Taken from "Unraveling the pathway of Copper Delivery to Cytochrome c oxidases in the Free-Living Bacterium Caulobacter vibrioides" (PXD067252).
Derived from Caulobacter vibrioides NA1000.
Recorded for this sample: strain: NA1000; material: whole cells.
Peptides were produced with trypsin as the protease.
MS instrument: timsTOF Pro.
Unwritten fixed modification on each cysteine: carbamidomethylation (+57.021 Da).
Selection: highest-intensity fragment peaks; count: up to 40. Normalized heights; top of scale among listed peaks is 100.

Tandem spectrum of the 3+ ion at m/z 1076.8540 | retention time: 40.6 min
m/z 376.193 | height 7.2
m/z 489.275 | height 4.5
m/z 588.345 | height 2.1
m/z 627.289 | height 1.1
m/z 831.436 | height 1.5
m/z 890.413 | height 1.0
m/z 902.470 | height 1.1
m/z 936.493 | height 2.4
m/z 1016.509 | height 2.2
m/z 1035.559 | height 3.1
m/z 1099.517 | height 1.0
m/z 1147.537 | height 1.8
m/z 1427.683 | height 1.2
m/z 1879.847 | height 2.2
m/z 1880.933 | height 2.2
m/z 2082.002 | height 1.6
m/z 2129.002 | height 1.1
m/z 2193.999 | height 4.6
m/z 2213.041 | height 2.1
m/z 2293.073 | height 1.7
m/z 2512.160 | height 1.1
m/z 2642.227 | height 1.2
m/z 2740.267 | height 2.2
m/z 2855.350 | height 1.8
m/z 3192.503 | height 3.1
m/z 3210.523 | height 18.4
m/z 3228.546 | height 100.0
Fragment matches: 376.19 -> y3, 489.28 -> y4, 588.35 -> y5, 831.44 -> y7, 902.47 -> y8, 1016.51 -> y9, 1147.54 -> y10, 1879.85 -> y18, 2194.00 -> y20, 2293.07 -> y21, 627.29 -> b5, 936.49 -> b8, 1035.56 -> b9, 1880.93 -> b17, 2082.00 -> b19, 2213.04 -> b20, 2512.16 -> b23, 2740.27 -> b25, 3228.55 -> precursor
Interpretation: LNDHFPLVVWQTGSGTQSNMNANEVISNR
P(correct): 0.90
Modifications: none
Explained intensity: 83%
Bonds covered: 13 of 28
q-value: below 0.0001
Protein: Fumarate hydratase class II (fumC, Q9A6I5)
Position in protein: 85-113
Protein's organism: Caulobacter vibrioides
Residues whose order the peaks leave open: L1-F5, P6-V8, W10-Q11, T12-Q17, S18-N19, S27-R29